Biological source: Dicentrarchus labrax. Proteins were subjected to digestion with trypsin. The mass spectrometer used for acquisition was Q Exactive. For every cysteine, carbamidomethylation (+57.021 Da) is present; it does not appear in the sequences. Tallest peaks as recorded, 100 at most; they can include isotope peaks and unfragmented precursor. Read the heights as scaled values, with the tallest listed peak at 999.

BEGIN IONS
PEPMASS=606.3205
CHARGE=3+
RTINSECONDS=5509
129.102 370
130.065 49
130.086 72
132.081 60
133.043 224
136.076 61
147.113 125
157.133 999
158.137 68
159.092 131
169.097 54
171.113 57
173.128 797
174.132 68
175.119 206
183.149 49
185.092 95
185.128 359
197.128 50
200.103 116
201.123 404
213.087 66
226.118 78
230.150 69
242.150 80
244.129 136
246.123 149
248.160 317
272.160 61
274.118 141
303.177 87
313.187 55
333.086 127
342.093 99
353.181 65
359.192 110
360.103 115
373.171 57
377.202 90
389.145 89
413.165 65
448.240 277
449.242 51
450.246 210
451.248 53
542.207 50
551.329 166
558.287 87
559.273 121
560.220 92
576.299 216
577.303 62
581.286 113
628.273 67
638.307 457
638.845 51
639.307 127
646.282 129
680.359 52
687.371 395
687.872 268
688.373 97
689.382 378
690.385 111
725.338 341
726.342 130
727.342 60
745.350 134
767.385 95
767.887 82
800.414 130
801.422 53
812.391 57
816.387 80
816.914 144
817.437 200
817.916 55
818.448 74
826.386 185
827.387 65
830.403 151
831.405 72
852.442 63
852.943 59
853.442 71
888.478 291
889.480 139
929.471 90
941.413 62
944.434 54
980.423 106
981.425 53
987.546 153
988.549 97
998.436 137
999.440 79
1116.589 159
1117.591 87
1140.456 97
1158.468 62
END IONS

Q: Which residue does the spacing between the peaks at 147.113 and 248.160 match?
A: It works out to 101.047, which fits threonine (T) (residue mass 101.048).

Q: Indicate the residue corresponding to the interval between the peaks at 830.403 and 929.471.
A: The difference is 99.068, which corresponds to valine (V), residue mass 99.068.

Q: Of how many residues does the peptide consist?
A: 16 residues long.

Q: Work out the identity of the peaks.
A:
  147.113 y1 +K
  248.160 y2 +T
  377.202 y3 +E
  448.240 y4 +A
  576.299 y5 +Q
  689.382 y6 +L
  817.437 y7 +Q
  888.478 y8 +A
  987.546 y9 +V
  1116.589 y10 +E
  680.359 y12^2 +DK
  816.914 y14^2 +SW
  185.128 b2 +AL
  272.160 b3 +S
  830.403 b7
  929.471 b8 +V
  129.102 y1-H2O
  130.086 y1-NH3
  230.150 y2-H2O
  359.192 y3-H2O
  558.287 y5-H2O
  559.273 y5-NH3
  800.414 y7-NH3
  812.391 b7-H2O
  157.133 a2
  313.187 internal-AQL
  373.171 internal-DKE
  389.145 internal-SWD
  159.092 imm W
  158.137 a2+i
  449.242 y4+i
  577.303 y5+i
  690.385 y6+i
  801.422 y7-NH3+i
  818.448 y7+i
  831.405 b7+i
  889.480 y8+i
  988.549 y9+i
  1117.591 y10+i

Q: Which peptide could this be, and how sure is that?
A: ALSWDKEVAQLQAETK
Probability correct: 0.99

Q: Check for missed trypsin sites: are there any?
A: Cleavage was missed after K6, for a total of 1.

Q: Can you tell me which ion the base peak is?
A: Peak m/z 157.133 -> a2: the first 2 residues (AL), charge 1+, minus CO.

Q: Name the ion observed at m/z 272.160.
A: Ion b3 is the peak at m/z 272.160: the first 3 residues (ALS), charge 1+.

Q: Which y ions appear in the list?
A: y1, y2, y3, y4, y5, y6, y7, y8, y9, y10, y12 and y14.